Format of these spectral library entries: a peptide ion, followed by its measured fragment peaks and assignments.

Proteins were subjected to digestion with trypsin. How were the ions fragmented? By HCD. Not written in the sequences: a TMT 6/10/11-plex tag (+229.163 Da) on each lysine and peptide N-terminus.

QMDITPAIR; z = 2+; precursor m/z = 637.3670
> [110.072,99]
> [116.072,72]
> [141.103,95] = PA-CO internal
> [156.115,79]
> [158.094,142] = y1-NH3+
> [169.099,279] = PA internal
> [175.121,811] = y1+
> [176.161,74]
> [188.161,111]
> [230.172,768] = whole tag
> [247.199,67]
> [248.183,101]
> [270.146,81] = TPA internal
> [271.178,193] = y2-NH3+
> [282.183,71] = PAI internal
> [330.237,259] = a1+
> [342.218,65] = y3-NH3+
> [358.232,373] = b1+
> [376.280,85]
> [439.271,318] = y4-NH3+
> [456.297,244] = y4+
> [489.275,121] = b2+
> [557.343,70] = y5+
> [604.302,999] = b3+
> [615.352,115]
> [626.405,129]
> [628.854,77] = parent-NH3++
> [670.431,541] = y6+
> [717.386,260] = b4+
> [774.409,84]
> [785.461,97] = y7+
> [800.424,143] = b5-H2O+
> [818.435,356] = b5+
> [916.500,198] = y8+
> [986.523,168] = b7+
> [1044.559,71]
> [1099.586,80]
> [1115.602,152]
> [1116.595,336]
> [1119.603,278]
Certainty: very strong, 99%

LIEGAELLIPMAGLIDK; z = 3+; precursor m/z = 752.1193
> [102.055,50] = E immonium
> [106.174,56]
> [119.291,52]
> [153.102,76]
> [175.119,70]
> [201.105,196] = PM-CO internal
> [225.159,78]
> [229.100,172] = PM internal
> [230.169,161] = whole tag
> [300.136,163] = PMA internal
> [357.158,170] = PMAG internal
> [376.275,426] = y1+
> [401.213,50]
> [421.743,111]
> [442.247,95]
> [445.120,58]
> [456.339,72] = b2+
> [470.242,106] = PMAGL internal
> [478.286,255]
> [491.301,385] = y2+
> [534.828,139]
> [537.313,436] = y8++
> [585.380,120] = b3+
> [591.367,56]
> [604.385,401] = y3+
> [642.400,61] = b4+
> [713.440,163] = b5+
> [717.468,82] = y4+
> [774.489,319] = y5+
> [842.480,999] = b6+
> [845.529,225] = y6+
> [955.563,772] = b7+
> [976.564,63] = y7+
> [1067.650,49]
> [1068.649,666] = b8+
> [1073.622,914] = y8+
> [1181.733,440] = b9+
> [1892.266,62]
> [1907.719,74]
> [1932.083,62]
Certainty: strong, 90%

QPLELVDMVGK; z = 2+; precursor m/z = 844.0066
> [110.072,62]
> [173.151,40]
> [174.155,45]
> [175.158,46]
> [176.161,122]
> [183.151,124] = PL-CO internal
> [186.155,34]
> [188.162,70]
> [211.146,121] = PL internal
> [230.172,999] = whole tag
> [243.136,52] = LE internal
> [247.199,141]
> [330.237,537] = a1+
> [340.190,238] = PLE internal
> [358.232,797] = b1+
> [376.280,111] = y1+
> [390.296,75]
> [425.281,34]
> [433.302,307] = y2+
> [453.276,111] = PLEL internal
> [455.286,48] = b2+
> [503.382,64]
> [532.370,130] = y3+
> [540.373,34] = a3+
> [568.371,80] = b3+
> [616.464,43]
> [663.412,233] = y4+
> [667.374,67] = PLELVD internal
> [669.419,35] = a4+
> [697.414,190] = b4+
> [747.505,48]
> [778.440,153] = y5+
> [810.499,85] = b5+
> [877.508,83] = y6+
> [909.567,34] = b6+
> [990.596,67] = y7+
> [1024.600,107] = b7+
> [1119.639,39] = y8+
> [1329.777,133] = y10+
> [1330.779,150] = y10+ isotope
Certainty: very strong, 99%

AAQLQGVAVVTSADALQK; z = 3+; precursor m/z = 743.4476
> [201.124,59] = VT internal
> [228.136,44] = GVA internal
> [230.172,308] = whole tag
> [270.183,43] = VAV internal
> [307.198,88]
> [371.230,199] = AVVT internal
> [375.154,50] = TSAD internal
> [376.279,500] = y1+
> [399.741,680]
> [435.275,96]
> [449.276,835]
> [484.795,999]
> [486.333,43]
> [487.312,85] = y2-NH3+
> [500.309,278] = b3+
> [504.339,675] = y2+
> [515.308,55]
> [534.329,416]
> [583.866,183]
> [613.395,181] = b4+
> [616.355,98]
> [617.423,384] = y3+
> [634.386,130]
> [644.351,500]
> [668.897,56]
> [688.462,302] = y4+
> [715.426,175]
> [741.452,259] = b5+
> [798.475,581] = b6+
> [803.490,453] = y5+
> [874.528,225] = y6+
> [897.543,330] = b7+
> [961.564,242] = y7+
> [968.584,449] = b8+
> [1035.063,59]
> [1062.611,357] = y8+
> [1067.651,289] = b9+
> [1161.674,149] = y9+
> [1166.722,125] = b10+
> [1887.493,52]
Certainty: very strong, 99%

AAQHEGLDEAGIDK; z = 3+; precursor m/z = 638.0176
> [110.072,862] = H immonium
> [175.121,101]
> [230.172,552] = whole tag
> [248.183,82]
> [301.210,81] = b1+
> [305.189,267]
> [319.187,563] = b4++
> [369.712,199]
> [372.249,146] = b2+
> [376.280,747] = y1+
> [383.710,754] = b5++
> [398.696,219]
> [412.221,939] = b6++
> [447.315,68]
> [454.766,272]
> [468.764,216] = b7++
> [472.312,94] = a3+
> [491.307,639] = y2+
> [500.309,973] = b3+
> [517.272,95] = b8-H2O++
> [526.277,999] = b8++
> [556.270,69]
> [576.801,170]
> [590.798,713] = b9++
> [604.394,226] = y3+
> [609.372,99]
> [615.973,338]
> [626.318,424] = b10++
> [632.013,198] = parent-H2O+++
> [654.829,409] = b11++
> [661.414,889] = y4+
> [711.372,81] = b12++
> [732.454,464] = y5+
> [766.414,74] = b5+
> [796.384,65]
> [843.480,88] = y6-H2O+
> [861.491,269] = y6+
> [976.525,284] = y7+
> [1146.628,175] = y9+
> [1888.565,77]
Certainty: very strong, 99%